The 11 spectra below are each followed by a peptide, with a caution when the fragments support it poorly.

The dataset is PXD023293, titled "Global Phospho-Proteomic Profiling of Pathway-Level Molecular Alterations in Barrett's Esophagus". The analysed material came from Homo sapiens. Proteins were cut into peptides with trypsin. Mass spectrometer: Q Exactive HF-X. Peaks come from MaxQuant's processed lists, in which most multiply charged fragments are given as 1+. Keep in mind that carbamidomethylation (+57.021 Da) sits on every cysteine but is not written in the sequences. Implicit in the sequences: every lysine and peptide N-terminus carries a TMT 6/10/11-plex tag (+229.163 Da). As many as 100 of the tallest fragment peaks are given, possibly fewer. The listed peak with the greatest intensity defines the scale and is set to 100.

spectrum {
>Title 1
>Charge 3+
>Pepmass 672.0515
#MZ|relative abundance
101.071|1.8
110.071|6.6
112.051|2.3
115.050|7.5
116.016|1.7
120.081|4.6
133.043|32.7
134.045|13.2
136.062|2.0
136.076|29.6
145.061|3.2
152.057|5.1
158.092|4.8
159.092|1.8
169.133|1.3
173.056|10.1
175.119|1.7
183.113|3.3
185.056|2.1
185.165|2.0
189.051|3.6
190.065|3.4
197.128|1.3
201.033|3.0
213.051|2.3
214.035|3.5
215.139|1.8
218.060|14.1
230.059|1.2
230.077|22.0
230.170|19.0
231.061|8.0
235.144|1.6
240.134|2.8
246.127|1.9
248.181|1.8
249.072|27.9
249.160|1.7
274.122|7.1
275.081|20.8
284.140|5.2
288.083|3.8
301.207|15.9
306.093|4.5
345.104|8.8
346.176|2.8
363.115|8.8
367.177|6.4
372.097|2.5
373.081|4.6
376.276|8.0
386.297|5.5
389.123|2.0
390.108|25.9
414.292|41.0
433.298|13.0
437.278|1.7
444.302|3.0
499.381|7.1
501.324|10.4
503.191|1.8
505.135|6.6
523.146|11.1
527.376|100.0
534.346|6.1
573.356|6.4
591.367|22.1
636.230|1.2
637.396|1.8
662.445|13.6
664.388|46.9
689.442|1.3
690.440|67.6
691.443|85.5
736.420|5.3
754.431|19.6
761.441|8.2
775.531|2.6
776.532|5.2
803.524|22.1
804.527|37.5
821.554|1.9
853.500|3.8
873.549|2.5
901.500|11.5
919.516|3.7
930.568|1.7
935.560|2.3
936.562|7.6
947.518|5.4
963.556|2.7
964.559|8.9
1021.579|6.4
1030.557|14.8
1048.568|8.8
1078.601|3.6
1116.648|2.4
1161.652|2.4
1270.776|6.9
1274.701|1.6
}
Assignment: TIGYPWTLVYGTGK
Confidence in the match: secure
Alternative assignments: nothing close
Chemical formula: C91[13C]8H150N18[15N]2O24
Share of listed intensity explained: 23%
Measured neutral mass: 2013.133 Da
Peak identities:
y1 +K: 376.276
y2 +G: 433.298
y3 +T: 534.346
y4 +G: 591.367
y5 +Y: 754.431
y6 +V: 853.500
b2 +TI: 444.302
b3 +G: 501.324
b4 +Y: 664.388
b5 +P: 761.441
b6 +W: 947.518
b7 +T: 1048.568
b8 +L: 1161.652
y4-H2O: 573.356
y5-H2O: 736.420
b7-H2O: 1030.557
imm. Y: 136.076
imm. W: 159.092
cleaved tag: 230.170

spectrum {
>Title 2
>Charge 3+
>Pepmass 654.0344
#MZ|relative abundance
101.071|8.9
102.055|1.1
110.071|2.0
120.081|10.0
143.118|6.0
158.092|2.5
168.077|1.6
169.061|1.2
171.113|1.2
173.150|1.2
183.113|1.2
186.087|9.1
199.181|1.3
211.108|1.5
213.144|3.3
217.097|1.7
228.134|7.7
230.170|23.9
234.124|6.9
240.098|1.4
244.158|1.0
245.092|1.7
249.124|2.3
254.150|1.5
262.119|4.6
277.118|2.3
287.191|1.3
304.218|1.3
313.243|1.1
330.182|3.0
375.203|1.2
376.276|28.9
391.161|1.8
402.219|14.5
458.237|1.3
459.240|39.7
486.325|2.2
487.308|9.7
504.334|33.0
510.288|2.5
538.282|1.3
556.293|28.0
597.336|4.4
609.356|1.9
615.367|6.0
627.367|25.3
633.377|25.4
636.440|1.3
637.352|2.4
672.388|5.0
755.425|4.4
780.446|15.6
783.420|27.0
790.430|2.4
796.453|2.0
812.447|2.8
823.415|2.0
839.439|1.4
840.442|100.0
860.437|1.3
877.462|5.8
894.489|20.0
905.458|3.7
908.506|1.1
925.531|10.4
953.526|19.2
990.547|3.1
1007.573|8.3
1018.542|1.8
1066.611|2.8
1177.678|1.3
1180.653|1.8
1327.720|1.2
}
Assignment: GDGPVQGIINFEQK
Confidence in the match: secure
Alternative assignments: nothing close
Chemical formula: C82[13C]8H144N20[15N]2O26
Share of listed intensity explained: 87%
Measured neutral mass: 1959.081 Da
Peak identities:
y1 +K: 376.276
y2 +Q: 504.334
y3 +E: 633.377
y4 +F: 780.446
y5 +N: 894.489
y6 +I: 1007.573
y8 +GI: 1177.678
b1 +G: 287.191
b2 +D: 402.219
b3 +G: 459.240
b4 +P: 556.293
b6 +VQ: 783.420
b7 +G: 840.442
b8 +I: 953.526
b9 +I: 1066.611
b10 +N: 1180.653
b11 +F: 1327.720
y2-H2O: 486.325
y2-NH3: 487.308
y2-NH3 2+: 244.158
y3-H2O: 615.367
y5-NH3: 877.462
y6-NH3: 990.547
b4-H2O: 538.282
b5-H2O: 637.352
b7-NH3: 823.415
a6: 755.425
a7: 812.447
a8: 925.531
internal GI-CO: 143.118
internal QG-CO: 158.092
internal GI: 171.113
internal QG: 186.087
internal VQ: 228.134
internal NF-CO: 234.124
internal FE-CO: 249.124
internal GPV: 254.150
internal NF: 262.119
internal FE: 277.118
internal INF: 375.203
internal NFE: 391.161
imm. Q: 101.071
imm. E: 102.055
imm. F: 120.081
cleaved tag: 230.170

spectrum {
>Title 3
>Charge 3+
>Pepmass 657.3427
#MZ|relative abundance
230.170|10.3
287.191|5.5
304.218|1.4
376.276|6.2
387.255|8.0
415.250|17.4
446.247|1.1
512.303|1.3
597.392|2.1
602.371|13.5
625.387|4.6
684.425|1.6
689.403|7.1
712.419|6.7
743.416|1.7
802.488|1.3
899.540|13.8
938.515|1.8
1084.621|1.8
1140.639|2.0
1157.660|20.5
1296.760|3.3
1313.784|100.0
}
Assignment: TLTNSLDREQASSYR
Confidence in the match: uncertain
Alternative assignments: nothing close
Measured neutral mass: 1969.006 Da
Peak identities:
cleaved tag: 230.170

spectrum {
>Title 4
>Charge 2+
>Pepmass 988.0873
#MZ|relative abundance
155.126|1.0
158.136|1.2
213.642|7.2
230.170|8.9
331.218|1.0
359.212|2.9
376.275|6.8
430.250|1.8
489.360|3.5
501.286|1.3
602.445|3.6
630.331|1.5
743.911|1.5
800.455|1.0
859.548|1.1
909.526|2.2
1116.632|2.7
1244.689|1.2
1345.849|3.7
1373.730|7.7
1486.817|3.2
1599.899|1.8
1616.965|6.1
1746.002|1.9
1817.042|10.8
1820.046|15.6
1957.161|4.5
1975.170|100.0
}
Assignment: EAAEKEQELLK
Confidence in the match: secure
Alternative assignments: nothing close
Chemical formula: C79[13C]12H154N17[15N]3O27
Share of listed intensity explained: 78%
Measured neutral mass: 1974.160 Da
Peak identities:
y1 +K: 376.275
y2 +L: 489.360
y3 +L: 602.445
y5 +QE: 859.548
y7 +KE: 1345.849
y10 +AAE: 1616.965
b1 +E: 359.212
b2 +A: 430.250
b3 +A: 501.286
b4 +E: 630.331
b6 +KE: 1116.632
b7 +Q: 1244.689
b8 +E: 1373.730
b9 +L: 1486.817
b9 2+: 743.911
b10 +L: 1599.899
b10 2+: 800.455
a1: 331.218
parent: 1975.170
cleaved tag: 230.170

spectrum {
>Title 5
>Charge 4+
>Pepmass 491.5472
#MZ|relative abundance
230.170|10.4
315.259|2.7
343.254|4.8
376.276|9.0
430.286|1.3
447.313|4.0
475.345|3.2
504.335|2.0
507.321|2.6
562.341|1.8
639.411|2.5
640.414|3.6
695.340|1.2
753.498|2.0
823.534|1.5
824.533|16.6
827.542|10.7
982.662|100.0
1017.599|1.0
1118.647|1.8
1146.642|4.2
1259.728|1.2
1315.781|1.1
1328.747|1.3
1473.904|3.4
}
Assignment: AEKETELSLQK
Confidence in the match: probable
Alternative assignments: nothing close
Chemical formula: C78[13C]12H154N17[15N]3O27
Share of listed intensity explained: 16%
Measured neutral mass: 1962.160 Da
Peak identities:
y1 +K: 376.276
y2 +Q: 504.335
b5: 1017.599
b6 +E: 1146.642
b7 +L: 1259.728
b8-H2O: 1328.747
a6: 1118.647
cleaved tag: 230.170

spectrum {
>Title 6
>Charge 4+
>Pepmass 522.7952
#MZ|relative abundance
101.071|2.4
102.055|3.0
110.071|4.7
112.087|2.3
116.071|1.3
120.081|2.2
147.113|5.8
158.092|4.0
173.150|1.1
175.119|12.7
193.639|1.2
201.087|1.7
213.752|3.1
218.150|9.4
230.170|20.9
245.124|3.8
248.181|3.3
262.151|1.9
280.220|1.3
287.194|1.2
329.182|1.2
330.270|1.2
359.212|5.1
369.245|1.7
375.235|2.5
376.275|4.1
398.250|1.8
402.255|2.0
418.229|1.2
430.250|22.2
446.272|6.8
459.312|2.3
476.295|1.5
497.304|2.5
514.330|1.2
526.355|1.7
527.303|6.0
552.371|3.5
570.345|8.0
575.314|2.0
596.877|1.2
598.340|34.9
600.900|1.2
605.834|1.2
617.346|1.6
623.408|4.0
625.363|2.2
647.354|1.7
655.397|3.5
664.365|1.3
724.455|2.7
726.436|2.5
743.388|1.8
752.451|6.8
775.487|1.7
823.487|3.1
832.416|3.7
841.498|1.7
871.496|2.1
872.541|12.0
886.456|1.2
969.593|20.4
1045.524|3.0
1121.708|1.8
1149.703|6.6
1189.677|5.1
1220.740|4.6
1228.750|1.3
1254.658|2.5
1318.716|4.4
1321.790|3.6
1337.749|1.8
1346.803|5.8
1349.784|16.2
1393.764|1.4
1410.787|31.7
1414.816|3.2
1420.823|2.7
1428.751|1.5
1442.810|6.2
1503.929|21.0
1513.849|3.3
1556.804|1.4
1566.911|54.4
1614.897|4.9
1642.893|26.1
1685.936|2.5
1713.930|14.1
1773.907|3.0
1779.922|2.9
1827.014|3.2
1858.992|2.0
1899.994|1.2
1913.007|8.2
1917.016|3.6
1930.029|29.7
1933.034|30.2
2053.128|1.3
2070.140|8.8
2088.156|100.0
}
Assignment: RQQQEKGEAEALSR
Confidence in the match: secure
Alternative assignments: nothing close
Chemical formula: C81[13C]8H152N26[15N]2O29
Share of listed intensity explained: 35%
Measured neutral mass: 2087.152 Da
Peak identities:
y1 +R: 175.119
y2 +S: 262.151
y3 +L: 375.235
y4 +A: 446.272
y5 +E: 575.314
y8 +GEA: 832.416
y9 +K: 1189.677
y10 +E: 1318.716
b1 2+ +R: 193.639
b2 +Q: 514.330
b8: 1442.810
b9 +A: 1513.849
b10 +E: 1642.893
b11 +A: 1713.930
b12 +L: 1827.014
y1-NH3: 158.092
y2-NH3: 245.124
b2-NH3: 497.304
b3-NH3: 625.363
a8: 1414.816
a10: 1614.897
a11: 1685.936
parent: 2088.156
imm. Q: 101.071
imm. E: 102.055
imm. R-NH3: 112.087
cleaved tag: 230.170

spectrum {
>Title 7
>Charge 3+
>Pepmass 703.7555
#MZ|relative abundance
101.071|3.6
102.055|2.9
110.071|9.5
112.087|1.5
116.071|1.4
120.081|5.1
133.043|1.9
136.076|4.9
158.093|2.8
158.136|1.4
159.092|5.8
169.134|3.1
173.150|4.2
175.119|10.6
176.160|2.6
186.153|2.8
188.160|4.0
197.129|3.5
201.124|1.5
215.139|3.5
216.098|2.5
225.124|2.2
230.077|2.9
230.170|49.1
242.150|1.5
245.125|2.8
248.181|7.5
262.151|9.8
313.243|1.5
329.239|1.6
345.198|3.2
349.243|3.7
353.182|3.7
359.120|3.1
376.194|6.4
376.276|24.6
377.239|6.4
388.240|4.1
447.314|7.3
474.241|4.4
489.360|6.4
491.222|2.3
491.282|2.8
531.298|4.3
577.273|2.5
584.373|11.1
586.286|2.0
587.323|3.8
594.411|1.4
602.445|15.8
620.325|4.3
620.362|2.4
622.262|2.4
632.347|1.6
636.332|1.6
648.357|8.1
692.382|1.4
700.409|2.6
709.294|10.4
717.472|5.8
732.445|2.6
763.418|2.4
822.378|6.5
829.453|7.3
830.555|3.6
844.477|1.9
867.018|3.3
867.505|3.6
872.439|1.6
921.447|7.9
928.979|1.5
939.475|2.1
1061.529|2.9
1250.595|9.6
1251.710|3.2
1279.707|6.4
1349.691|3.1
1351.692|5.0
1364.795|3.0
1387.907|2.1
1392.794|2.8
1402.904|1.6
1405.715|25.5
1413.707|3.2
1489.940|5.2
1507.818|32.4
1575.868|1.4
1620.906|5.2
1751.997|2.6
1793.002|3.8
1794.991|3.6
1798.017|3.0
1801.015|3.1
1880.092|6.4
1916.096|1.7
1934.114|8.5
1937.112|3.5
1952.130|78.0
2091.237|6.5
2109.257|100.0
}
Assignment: FNESSQKLDLLK
Confidence in the match: secure
Alternative assignments: nothing close
Chemical formula: C87[13C]12H164N19[15N]3O27
Share of listed intensity explained: 43%
Measured neutral mass: 2108.245 Da
Peak identities:
y1 +K: 376.276
y2 +L: 489.360
y3 +L: 602.445
y4 +D: 717.472
y5 +L: 830.555
y6 2+ +K: 594.411
y8 +SQ: 1402.904
y9 +S: 1489.940
y11 2+ +NE: 867.018
b1 +F: 377.239
b2 +N: 491.282
b3 +E: 620.325
b7: 1279.707
b8 +L: 1392.794
b9 +D: 1507.818
b10 +L: 1620.906
b11 2+ +L: 867.505
a1: 349.243
a7: 1251.710
a8: 1364.795
parent: 2109.257
imm. Q: 101.071
imm. E: 102.055
imm. F: 120.081
cleaved tag: 230.170

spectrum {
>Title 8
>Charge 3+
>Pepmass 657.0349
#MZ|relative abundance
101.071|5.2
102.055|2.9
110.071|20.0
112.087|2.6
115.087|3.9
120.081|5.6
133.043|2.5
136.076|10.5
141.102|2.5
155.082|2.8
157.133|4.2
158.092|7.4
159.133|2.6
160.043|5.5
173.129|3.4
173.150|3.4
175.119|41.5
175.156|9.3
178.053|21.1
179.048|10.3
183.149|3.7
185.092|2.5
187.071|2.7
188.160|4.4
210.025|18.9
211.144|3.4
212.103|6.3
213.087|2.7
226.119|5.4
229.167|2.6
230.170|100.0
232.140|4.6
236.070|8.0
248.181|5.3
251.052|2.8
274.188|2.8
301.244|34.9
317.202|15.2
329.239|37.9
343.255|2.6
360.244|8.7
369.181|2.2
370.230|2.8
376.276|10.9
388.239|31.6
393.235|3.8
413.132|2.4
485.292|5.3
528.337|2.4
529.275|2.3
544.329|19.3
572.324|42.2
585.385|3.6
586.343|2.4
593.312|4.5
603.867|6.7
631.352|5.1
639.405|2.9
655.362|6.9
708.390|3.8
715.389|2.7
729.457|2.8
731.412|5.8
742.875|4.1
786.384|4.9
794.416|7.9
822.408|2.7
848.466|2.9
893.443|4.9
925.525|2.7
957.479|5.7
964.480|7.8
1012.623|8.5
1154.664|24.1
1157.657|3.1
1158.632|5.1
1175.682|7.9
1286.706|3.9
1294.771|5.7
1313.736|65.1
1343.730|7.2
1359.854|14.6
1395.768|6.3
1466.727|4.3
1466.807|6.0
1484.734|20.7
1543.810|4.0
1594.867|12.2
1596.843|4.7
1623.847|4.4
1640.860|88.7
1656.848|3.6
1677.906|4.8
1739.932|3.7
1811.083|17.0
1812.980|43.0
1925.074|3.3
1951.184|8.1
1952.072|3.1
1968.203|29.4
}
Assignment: VPNDKYYGAQTVR
Confidence in the match: secure
Alternative assignments: nothing close
Chemical formula: C83[13C]8H143N21[15N]2O25
Share of listed intensity explained: 39%
Measured neutral mass: 1968.083 Da
Peak identities:
y1 +R: 175.119
y2 +V: 274.188
y6: 631.352
y7 +Y: 794.416
y8 +Y: 957.479
y10 2+ +DK: 715.389
y11 +N: 1543.810
y12 +P: 1640.860
b1 +V: 329.239
b4 +PND: 655.362
b5 +K: 1012.623
b6 +Y: 1175.682
b8 +YG: 1395.768
b9 +A: 1466.807
b10 +Q: 1594.867
b11 2+ +T: 848.466
y1-NH3: 158.092
y12-NH3: 1623.847
b11-H2O: 1677.906
a1: 301.244
imm. Q: 101.071
imm. R-NH3: 112.087
imm. Y: 136.076
cleaved tag: 230.170

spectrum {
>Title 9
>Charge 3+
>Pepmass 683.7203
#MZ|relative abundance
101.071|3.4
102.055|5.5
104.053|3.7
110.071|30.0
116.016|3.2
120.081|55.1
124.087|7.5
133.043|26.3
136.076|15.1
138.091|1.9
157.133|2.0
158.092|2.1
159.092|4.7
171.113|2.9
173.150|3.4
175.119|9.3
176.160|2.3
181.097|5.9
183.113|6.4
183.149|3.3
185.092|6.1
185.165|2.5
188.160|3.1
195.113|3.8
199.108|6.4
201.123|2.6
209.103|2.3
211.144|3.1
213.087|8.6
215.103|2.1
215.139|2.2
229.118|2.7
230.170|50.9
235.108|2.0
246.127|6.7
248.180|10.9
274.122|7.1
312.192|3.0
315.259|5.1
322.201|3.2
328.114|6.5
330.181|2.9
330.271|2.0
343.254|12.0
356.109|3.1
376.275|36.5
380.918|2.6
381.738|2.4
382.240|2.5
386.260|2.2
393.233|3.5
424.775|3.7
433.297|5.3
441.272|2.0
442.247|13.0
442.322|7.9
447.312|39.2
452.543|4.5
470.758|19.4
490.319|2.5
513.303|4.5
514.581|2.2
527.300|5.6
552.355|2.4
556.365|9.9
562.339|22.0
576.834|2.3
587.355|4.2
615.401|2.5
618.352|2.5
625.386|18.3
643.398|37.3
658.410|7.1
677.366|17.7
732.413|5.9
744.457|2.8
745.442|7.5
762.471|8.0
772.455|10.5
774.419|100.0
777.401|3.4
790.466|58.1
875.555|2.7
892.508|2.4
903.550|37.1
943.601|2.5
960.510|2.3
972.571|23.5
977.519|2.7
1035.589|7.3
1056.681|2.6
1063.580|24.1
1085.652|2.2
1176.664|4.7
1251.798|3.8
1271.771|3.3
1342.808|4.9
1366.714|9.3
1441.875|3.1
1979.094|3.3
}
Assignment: IVNSFLCLVPDDAK
Confidence in the match: secure
Alternative assignments: nothing close
Chemical formula: C87[13C]8H155N19[15N]2O26S
Share of listed intensity explained: 65%
Measured neutral mass: 2048.139 Da
Peak identities:
y1 +K: 376.275
y2 +A: 447.312
y3 +D: 562.339
y4 +D: 677.366
y5 +P: 774.419
b1 +I: 343.254
b2 +V: 442.322
b3 +N: 556.365
b4 +S: 643.398
b5 +F: 790.466
b6 +L: 903.550
b7 +C: 1063.580
b8 +L: 1176.664
y4-H2O 2+: 330.181
b4-H2O: 625.386
b5-H2O: 772.455
a1: 315.259
a4: 615.401
a5: 762.471
a6: 875.555
a7: 1035.589
internal PD-CO: 185.092
internal PD: 213.087
internal SF: 235.108
internal LC-CO: 246.127
internal LC: 274.122
internal PDD: 328.114
imm. F: 120.081
imm. C(cam): 133.043
cleaved tag: 230.170

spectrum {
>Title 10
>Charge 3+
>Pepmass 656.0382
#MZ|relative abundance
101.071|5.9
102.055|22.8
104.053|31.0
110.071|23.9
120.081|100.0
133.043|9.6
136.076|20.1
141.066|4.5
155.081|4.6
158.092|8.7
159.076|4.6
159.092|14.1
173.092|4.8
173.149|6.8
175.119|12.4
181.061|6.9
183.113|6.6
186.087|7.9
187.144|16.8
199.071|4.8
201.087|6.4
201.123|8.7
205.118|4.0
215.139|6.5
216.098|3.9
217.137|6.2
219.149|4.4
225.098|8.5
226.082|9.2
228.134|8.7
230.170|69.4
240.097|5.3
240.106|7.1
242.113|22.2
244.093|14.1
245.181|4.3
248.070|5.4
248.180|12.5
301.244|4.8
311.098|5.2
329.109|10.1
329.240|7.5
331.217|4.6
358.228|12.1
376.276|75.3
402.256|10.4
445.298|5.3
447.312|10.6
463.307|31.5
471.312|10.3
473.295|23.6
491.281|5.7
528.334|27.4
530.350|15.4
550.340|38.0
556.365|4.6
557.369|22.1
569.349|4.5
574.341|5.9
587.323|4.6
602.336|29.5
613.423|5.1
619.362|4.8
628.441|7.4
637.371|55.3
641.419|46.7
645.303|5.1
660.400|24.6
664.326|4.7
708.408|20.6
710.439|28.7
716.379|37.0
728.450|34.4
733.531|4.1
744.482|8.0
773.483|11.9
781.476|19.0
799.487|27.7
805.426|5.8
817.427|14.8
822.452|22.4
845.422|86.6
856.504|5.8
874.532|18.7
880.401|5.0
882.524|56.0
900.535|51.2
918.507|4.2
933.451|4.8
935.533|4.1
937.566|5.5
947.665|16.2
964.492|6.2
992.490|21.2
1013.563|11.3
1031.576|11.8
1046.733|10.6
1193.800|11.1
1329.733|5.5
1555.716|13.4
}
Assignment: QLGISATMLNASSSK
Confidence in the match: secure
Alternative assignments: nothing close
Chemical formula: C78[13C]8H150N20[15N]2O27S
Share of listed intensity explained: 44%
Measured neutral mass: 1965.093 Da
Peak identities:
y1 +K: 376.276
y2 +S: 463.307
y3 +S: 550.340
y4 +S: 637.371
y5 +A: 708.408
y6 +N: 822.452
y7 +L: 935.533
b1 +Q: 358.228
b2 +L: 471.312
b3 +G: 528.334
b4 +I: 641.419
b5 +S: 728.450
b6 +A: 799.487
b7 +T: 900.535
b8 +M: 1031.576
b11 +LNA: 1329.733
y2-H2O: 445.298
y4-H2O: 619.362
y6-NH3: 805.426
y7-NH3: 918.507
b5-H2O: 710.439
b6-H2O: 781.476
b7-H2O: 882.524
b8-H2O: 1013.563
a4: 613.423
imm. Q: 101.071
imm. M: 104.053
cleaved tag: 230.170

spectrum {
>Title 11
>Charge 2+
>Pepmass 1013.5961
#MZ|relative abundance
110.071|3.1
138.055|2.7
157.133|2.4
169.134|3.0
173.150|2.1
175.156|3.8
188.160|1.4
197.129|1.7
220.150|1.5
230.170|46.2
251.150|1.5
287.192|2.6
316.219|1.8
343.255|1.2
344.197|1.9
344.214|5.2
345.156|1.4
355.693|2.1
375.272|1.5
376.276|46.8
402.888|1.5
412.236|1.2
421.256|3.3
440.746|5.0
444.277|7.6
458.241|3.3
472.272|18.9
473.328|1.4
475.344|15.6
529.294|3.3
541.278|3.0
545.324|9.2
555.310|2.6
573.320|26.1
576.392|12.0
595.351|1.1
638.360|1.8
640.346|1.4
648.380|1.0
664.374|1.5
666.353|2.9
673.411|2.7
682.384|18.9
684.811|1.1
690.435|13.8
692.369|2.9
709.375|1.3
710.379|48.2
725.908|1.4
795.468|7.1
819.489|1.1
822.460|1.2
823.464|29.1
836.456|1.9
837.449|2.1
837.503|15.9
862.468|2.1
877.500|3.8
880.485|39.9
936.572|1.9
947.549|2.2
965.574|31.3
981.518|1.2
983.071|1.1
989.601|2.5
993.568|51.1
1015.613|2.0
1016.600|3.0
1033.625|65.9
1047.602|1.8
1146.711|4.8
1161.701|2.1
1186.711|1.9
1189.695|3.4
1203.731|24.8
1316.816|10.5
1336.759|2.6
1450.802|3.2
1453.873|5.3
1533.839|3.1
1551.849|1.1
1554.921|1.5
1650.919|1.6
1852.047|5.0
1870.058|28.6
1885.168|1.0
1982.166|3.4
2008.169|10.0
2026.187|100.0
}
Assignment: GGQTHLGLPVFNTVK
Confidence in the match: secure
Alternative assignments: nothing close
Chemical formula: C87[13C]8H154N22[15N]2O24
Share of listed intensity explained: 87%
Measured neutral mass: 2025.178 Da
Peak identities:
y1 +K: 376.276
y2 +V: 475.344
y3 +T: 576.392
y4 +N: 690.435
y5 +F: 837.503
y6 +V: 936.572
y7 +P: 1033.625
y8 +L: 1146.711
y9 +G: 1203.731
y10 +L: 1316.816
y11 +H: 1453.873
y12 +T: 1554.921
b1 +G: 287.192
b2 +G: 344.214
b3 +Q: 472.272
b4 +T: 573.320
b5 +H: 710.379
b6 +L: 823.464
b7 +G: 880.485
b7 2+: 440.746
b8 +L: 993.568
b10 +PV: 1189.695
b10 2+: 595.351
b11 +F: 1336.759
b12 +N: 1450.802
b12 2+: 725.908
b13 +T: 1551.849
b14 +V: 1650.919
y4-NH3: 673.411
y5-H2O: 819.489
y7-H2O: 1015.613
y7-NH3: 1016.600
y9-NH3: 1186.711
b4-H2O: 555.310
b5-H2O: 692.369
b7-H2O: 862.468
b13-H2O: 1533.839
a2: 316.219
a3: 444.277
a4: 545.324
a5: 682.384
a6: 795.468
a8: 965.574
a10: 1161.701
parent: 2026.187
internal PV-CO: 169.134
internal PV: 197.129
internal HL: 251.150
internal PVF: 344.197
internal HLGL: 421.256
internal PVFN: 458.241
imm. H: 110.071
cleaved tag: 230.170